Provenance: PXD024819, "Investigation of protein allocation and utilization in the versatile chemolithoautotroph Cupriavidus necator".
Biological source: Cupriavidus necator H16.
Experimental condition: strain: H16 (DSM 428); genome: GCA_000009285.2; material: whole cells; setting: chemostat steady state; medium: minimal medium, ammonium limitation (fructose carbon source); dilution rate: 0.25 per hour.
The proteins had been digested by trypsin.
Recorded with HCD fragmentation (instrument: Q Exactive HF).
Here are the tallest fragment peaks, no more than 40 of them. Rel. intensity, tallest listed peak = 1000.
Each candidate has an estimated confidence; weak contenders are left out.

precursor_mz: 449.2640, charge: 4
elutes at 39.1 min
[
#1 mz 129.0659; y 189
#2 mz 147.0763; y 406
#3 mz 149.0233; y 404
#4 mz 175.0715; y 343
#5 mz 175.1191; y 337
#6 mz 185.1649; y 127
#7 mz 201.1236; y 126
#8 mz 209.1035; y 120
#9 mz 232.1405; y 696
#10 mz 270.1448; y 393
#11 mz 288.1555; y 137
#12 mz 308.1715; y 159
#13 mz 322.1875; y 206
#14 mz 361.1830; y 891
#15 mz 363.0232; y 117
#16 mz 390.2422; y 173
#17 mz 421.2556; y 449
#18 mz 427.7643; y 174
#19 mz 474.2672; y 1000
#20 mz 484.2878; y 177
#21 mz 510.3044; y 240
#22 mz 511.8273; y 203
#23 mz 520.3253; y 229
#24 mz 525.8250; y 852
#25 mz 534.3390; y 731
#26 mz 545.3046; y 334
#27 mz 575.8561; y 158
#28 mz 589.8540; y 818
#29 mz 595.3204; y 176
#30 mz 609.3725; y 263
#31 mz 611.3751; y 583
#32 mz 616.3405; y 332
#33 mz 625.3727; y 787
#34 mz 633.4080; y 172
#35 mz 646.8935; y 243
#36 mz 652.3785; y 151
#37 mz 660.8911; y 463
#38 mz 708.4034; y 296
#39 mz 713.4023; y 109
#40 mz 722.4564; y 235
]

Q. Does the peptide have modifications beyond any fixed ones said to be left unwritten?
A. Modifications to report: none.

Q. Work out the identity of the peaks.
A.
175.1191: y1
361.1830: y3
474.2672: y4
545.3046: y5
616.3405: y6
484.2878: b4
427.7643: b7 2+
525.8250: b9 2+
589.8540: b10 2+
625.3727: b11 2+
660.8911: b12 2+
652.3785: b12-NH3 2+

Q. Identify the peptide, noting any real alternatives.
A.
* RVLDTLRPVQAALGER	confident

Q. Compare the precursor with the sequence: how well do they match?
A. The calculated m/z equals 449.2641; accordingly, the error equals -0.2 ppm.

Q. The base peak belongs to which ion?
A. Peak m/z 474.2672 -> y4: the last 4 residues (LGER), charge 1+.

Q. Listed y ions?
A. y1, y3, y4, y5 and y6.